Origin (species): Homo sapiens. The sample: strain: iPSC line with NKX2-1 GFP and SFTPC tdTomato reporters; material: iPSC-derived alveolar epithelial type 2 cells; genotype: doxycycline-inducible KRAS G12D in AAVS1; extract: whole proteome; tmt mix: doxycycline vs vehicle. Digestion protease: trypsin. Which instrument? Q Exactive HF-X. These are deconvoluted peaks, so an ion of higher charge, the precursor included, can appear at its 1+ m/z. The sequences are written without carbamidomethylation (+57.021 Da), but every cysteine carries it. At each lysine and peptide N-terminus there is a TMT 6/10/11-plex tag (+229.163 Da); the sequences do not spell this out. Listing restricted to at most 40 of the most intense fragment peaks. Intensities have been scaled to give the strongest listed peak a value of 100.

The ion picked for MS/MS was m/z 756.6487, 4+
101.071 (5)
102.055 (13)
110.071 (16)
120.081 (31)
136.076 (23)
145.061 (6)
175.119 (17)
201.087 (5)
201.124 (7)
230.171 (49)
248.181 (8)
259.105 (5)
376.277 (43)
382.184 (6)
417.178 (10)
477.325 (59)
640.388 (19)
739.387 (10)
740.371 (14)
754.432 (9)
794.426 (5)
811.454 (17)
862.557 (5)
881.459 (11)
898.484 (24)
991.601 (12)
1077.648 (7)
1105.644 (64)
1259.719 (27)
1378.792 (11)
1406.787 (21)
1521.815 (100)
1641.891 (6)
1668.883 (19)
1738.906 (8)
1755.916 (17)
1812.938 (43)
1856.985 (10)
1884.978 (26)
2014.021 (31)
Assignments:
376.277 y1
477.325 y2
640.388 y3
754.432 y4
811.454 y5
898.484 y6
862.557 b3
991.601 b4
1105.644 b5
1259.719 b7
1406.787 b8
1521.815 b9
1668.883 b10
1755.916 b11
1812.938 b12
794.426 y5-NH3
881.459 y6-NH3
1077.648 a5
1378.792 a8
145.061 internal SG
201.087 internal AE
201.124 internal IS
259.105 internal SGN
417.178 internal PGFD
101.071 imm Q
102.055 imm E
120.081 imm F
136.076 imm Y
230.171 whole tag
First choice: FQKENPGFDFSGAEISGNYTK, confident
Modifications: only the fixed ones | Monoisotopic mass: 3022.5645 Da | Precursor mass error: +0.4 ppm | Intensity explained: 81% | Bonds covered: 15 of 20 | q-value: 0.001 | Protein match: NudC domain-containing protein 2 (NUDCD2, Q8WVJ2) | Taxon: Homo sapiens | Neutral mass: 3022.566 Da